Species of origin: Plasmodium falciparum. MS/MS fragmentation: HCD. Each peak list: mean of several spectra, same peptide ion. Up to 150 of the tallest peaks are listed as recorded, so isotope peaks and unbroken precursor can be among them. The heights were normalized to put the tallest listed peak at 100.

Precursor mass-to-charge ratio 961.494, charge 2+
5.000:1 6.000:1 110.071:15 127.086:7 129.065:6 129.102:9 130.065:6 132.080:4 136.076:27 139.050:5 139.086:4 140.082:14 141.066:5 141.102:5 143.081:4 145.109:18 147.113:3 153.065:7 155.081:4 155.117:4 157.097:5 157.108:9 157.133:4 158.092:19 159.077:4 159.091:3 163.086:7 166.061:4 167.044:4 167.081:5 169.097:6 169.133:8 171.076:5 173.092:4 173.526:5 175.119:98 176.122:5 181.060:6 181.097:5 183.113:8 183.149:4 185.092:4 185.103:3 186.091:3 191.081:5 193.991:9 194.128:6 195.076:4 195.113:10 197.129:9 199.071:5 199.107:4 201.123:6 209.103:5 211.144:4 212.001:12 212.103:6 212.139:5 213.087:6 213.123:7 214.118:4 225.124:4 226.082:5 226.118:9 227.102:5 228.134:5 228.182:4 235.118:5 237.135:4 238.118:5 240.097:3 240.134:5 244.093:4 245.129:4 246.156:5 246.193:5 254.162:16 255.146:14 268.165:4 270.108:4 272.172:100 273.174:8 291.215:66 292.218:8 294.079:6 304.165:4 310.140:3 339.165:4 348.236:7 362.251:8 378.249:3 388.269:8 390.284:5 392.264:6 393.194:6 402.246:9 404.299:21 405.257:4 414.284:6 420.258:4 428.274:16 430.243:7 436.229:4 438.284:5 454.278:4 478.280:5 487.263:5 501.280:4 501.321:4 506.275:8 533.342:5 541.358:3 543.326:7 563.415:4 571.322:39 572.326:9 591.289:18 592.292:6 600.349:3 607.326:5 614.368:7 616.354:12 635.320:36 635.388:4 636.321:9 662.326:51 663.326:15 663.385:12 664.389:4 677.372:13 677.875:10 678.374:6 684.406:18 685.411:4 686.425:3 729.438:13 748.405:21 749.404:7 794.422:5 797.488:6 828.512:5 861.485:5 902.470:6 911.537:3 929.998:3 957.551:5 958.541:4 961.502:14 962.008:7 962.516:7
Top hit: (itraq4)-TM(ox)LELINQLDGFDPR (0.99)
Backbone bonds with an ion: 9 of 14
Order not shown by the fragments: N7-D10, G11-D13
Peak identities: tag ion (145.109), y1-H2O (157.108), y1-NH3 (158.092), y1 (175.119), y1 13C (176.122), b1 (246.156), y2-H2O (254.162), y2-NH3 (255.146), y2 (272.172), y2 13C (273.174), b2 (393.194), a3 (478.280), b3 (506.275), b4-CH4SO (571.322), b4-CH4SO 13C (572.326), y5 (591.289), y5 13C (592.292), a4 (607.326), b4 (635.320), b4 13C (636.321), b5-CH4SO (684.406), b5-CH4SO 13C (685.411), b5-CH4SO 13C2 (686.425), b5 (748.405), b5 13C (749.404), b6-CH4SO (797.488), b6 (861.485), b7-CH4SO (911.537), parent++ (961.502), parent++ 13C (962.008), parent++ 13C2 (962.516)